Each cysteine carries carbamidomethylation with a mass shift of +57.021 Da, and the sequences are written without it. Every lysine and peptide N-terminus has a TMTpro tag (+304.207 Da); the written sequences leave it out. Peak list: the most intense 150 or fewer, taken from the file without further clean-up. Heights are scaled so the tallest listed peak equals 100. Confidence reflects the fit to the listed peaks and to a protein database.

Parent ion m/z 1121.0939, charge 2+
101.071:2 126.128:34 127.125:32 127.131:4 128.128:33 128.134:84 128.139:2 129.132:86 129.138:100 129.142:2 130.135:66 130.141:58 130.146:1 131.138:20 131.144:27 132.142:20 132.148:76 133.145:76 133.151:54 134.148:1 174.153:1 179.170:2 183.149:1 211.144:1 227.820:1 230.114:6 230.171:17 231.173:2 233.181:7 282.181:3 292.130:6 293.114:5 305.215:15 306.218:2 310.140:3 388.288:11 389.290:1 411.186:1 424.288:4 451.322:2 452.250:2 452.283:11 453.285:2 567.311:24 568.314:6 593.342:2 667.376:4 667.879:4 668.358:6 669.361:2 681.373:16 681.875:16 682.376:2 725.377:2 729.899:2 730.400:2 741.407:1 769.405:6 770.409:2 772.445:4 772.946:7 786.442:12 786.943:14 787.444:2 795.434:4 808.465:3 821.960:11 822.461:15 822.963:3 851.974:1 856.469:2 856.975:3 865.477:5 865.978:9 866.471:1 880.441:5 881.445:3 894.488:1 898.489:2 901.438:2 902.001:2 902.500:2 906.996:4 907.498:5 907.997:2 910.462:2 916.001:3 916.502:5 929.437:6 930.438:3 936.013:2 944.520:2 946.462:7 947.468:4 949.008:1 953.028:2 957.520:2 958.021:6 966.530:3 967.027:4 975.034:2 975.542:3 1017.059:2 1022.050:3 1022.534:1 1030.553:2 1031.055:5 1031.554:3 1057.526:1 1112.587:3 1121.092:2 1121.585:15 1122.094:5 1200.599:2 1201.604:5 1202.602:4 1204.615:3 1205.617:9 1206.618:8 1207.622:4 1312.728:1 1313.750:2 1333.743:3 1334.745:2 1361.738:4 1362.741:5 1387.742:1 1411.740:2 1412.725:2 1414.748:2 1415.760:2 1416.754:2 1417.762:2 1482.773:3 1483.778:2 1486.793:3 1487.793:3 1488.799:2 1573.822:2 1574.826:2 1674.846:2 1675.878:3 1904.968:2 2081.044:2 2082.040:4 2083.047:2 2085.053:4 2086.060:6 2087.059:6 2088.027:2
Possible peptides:
- FDTTCKPLASTTQY - 0.99
Modified residues: only the fixed ones
Molecular formula: C87[13C]14H159N19[15N]4O31S
Monoisotopic mass: 2240.1644 Da
Precursor error: +3.9 ppm
Explained intensity: 79%
Bond coverage: 13 of 13
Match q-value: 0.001
Peptide ends: one end was not made by the enzyme
Peaks accounted for: [(129.138, "reporter"), (129.132, "reporter"), (128.134, "reporter"), (132.148, "reporter"), (133.145, "reporter"), (130.135, "reporter"), (130.141, "reporter"), (133.151, "reporter"), (126.128, "reporter"), (128.128, "reporter"), (127.125, "reporter"), (131.144, "reporter"), (567.311, "b2"), (132.142, "reporter"), (131.138, "reporter"), (305.215, "cleaved tag"), (822.461, "b9++ 13C"), (786.943, "b8++ 13C"), (786.442, "b8++"), (821.960, "b9++"), (452.283, "b1"), (865.978, "b10++ 13C"), (568.314, "b2 13C"), (769.405, "b4"), (668.358, "b3"), (292.130, "y2-H2O"), (929.437, "b5"), (865.477, "b10++"), (907.498, "b11-H2O++ 13C"), (293.114, "y2-NH3"), (1362.741, "b6 13C"), (880.441, "y8"), (916.502, "b11++ 13C"), (1031.055, "b13++ 13C"), (424.288, "a1"), (1361.738, "b6"), (967.027, "b12++ 13C"), (127.131, "reporter"), (906.996, "b11-H2O++"), (795.434, "int TTCK"), (856.975, "b10-H2O++ 13C"), (310.140, "y2"), (881.445, "y8 13C"), (822.963, "b9++ 13C2"), (930.438, "b5 13C"), (966.530, "b12++"), (916.001, "b11++"), (1031.554, "b13++ 13C2"), (1333.743, "a6"), (282.181, "int PLA"), (1112.587, "precursor-NH3++"), (770.409, "b4 13C"), (856.469, "b10-H2O++"), (453.285, "b1 13C"), (729.899, "b7++"), (1574.826, "y11 13C"), (730.400, "b7++ 13C"), (1121.092, "precursor++"), (901.438, "a5"), (1334.745, "a6 13C"), (787.444, "b8++ 13C2"), (1030.553, "b13++"), (306.218, "cleaved tag 13C"), (669.361, "b3 13C"), (1573.822, "y11"), (907.997, "b11-H2O++ 13C2"), (128.139, "reporter"), (129.142, "reporter"), (101.071, "Imm-Q"), (957.520, "b12-H2O++"), (411.186, "y3"), (130.146, "reporter"), (741.407, "a4"), (134.148, "reporter")]

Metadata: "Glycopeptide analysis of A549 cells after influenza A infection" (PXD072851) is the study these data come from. Protease: trypsin. The spectra were recorded with HCD fragmentation.